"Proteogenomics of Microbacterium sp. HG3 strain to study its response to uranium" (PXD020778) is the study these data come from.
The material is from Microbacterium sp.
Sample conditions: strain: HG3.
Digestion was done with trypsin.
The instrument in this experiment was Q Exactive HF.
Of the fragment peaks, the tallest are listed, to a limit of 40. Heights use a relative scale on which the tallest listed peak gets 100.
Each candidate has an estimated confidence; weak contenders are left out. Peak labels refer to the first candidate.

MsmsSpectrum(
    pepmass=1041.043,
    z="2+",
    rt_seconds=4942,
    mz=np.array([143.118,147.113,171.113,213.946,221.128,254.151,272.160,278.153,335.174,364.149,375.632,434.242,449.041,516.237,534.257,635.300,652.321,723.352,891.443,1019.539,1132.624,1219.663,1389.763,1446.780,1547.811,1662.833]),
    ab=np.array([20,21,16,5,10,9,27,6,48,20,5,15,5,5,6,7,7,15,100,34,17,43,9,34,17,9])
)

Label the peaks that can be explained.
143.118 is a2, 147.113 is y1, 171.113 is b2, 254.151 is b3-18, 272.160 is b3, 278.153 is y2, 335.174 is y3, 364.149 is TFD internal, 434.242 is y4, 534.257 is b5, 635.300 is b6, 652.321 is y6, 723.352 is y7, 891.443 is y9, 1019.539 is y10, 1132.624 is y11, 1219.663 is y12, 1389.763 is y14, 1446.780 is y15, 1547.811 is y16

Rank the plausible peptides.
GITFDTGGLSLKPAASMVGMK, secure

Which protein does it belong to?
Probable cytosol aminopeptidase (RSA3_13145, A0A147F5B3, Microbacterium testaceum), residues 245 to 265; it is shared, with other genes numbering 2.